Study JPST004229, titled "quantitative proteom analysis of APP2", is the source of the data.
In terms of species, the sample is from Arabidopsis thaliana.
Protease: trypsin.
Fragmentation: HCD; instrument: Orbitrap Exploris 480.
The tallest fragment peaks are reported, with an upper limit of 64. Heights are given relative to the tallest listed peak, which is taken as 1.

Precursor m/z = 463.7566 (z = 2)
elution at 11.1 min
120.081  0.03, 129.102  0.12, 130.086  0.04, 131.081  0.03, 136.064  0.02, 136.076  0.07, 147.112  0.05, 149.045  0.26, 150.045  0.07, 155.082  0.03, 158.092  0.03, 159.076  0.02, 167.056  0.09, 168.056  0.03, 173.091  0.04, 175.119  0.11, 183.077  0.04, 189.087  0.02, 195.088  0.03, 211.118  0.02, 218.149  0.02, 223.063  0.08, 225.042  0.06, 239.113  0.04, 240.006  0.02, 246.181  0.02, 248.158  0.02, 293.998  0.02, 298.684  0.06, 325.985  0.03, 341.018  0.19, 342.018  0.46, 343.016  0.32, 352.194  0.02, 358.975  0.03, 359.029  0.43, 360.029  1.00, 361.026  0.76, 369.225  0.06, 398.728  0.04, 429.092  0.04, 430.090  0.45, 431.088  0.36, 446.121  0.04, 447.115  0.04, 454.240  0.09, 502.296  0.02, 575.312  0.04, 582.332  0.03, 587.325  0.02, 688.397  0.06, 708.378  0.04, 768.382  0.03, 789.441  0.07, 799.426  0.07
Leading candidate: HTLAVTER, probability 90%
Mods: none | Formula: C39H67N13O13 | Monoisotopic mass: 925.4981 Da | Precursor mass error: +0.6 ppm | Share of listed intensity explained: 6% | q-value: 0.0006 | Organism: Arabidopsis thaliana | Measured neutral mass: 925.499 Da | Order not fixed by the main ion series: A4-E7
Assigned peaks:
120.081  0.03 (unassigned), 129.102  0.12 (unassigned), 130.086  0.04 (unassigned), 131.081  0.03 (unassigned), 136.064  0.02 (unassigned), 136.076  0.07 (unassigned), 147.112  0.05 (unassigned), 149.045  0.26 (unassigned), 150.045  0.07 (unassigned), 155.082  0.03 (unassigned), 158.092  0.03 (y1-NH3), 159.076  0.02 (unassigned), 167.056  0.09 (unassigned), 168.056  0.03 (unassigned), 173.091  0.04 (unassigned), 175.119  0.11 (y1), 183.077  0.04 (unassigned), 189.087  0.02 (unassigned), 195.088  0.03 (unassigned), 211.118  0.02 (a2), 218.149  0.02 (unassigned), 223.063  0.08 (unassigned), 225.042  0.06 (unassigned), 239.113  0.04 (b2), 240.006  0.02 (unassigned), 246.181  0.02 (unassigned), 248.158  0.02 (unassigned), 293.998  0.02 (unassigned), 298.684  0.06 (unassigned), 325.985  0.03 (unassigned), 341.018  0.19 (unassigned), 342.018  0.46 (unassigned), 343.016  0.32 (unassigned), 352.194  0.02 (b3), 358.975  0.03 (unassigned), 359.029  0.43 (unassigned), 360.029  1.00 (unassigned), 361.026  0.76 (unassigned), 369.225  0.06 (unassigned), 398.728  0.04 (unassigned), 429.092  0.04 (unassigned), 430.090  0.45 (unassigned), 431.088  0.36 (unassigned), 446.121  0.04 (unassigned), 447.115  0.04 (unassigned), 454.240  0.09 (unassigned), 502.296  0.02 (unassigned), 575.312  0.04 (y5), 582.332  0.03 (unassigned), 587.325  0.02 (unassigned), 688.397  0.06 (y6), 708.378  0.04 (unassigned), 768.382  0.03 (unassigned), 789.441  0.07 (y7), 799.426  0.07 (unassigned)